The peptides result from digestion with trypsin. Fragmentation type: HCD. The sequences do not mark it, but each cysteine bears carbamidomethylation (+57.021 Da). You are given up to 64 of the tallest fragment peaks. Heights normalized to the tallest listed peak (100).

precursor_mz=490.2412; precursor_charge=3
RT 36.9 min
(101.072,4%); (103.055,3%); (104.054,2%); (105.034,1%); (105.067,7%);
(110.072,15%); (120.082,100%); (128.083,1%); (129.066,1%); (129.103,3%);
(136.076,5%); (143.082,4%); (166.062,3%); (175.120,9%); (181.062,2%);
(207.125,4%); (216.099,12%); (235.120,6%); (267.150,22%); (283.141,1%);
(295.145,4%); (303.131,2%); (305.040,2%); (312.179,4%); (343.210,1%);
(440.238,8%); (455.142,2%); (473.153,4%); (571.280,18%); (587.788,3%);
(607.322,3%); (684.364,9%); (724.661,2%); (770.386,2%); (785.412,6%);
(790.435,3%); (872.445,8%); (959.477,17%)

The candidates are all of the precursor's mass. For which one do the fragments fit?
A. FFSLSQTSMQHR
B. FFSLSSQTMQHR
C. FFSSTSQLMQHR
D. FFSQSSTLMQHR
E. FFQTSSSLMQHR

It's D: FFSQSSTLMQHR. The b and y ion matches total 6 for A, 6 for B, 7 for C, 10 for D and 7 for E.

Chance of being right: 99%
Peak labels:
175.120: y1 +R
312.179: y2 +H
440.238: y3 +Q
571.280: y4 +M
684.364: y5 +L
785.412: y6 +T
872.445: y7 +S
959.477: y8 +S
587.788: y10 2+ +SQ
295.145: b2 +FF
267.150: a2
216.099: int SQ
303.131: int SQS
101.072: imm. Q
104.054: imm. M
110.072: imm. H
120.082: imm. F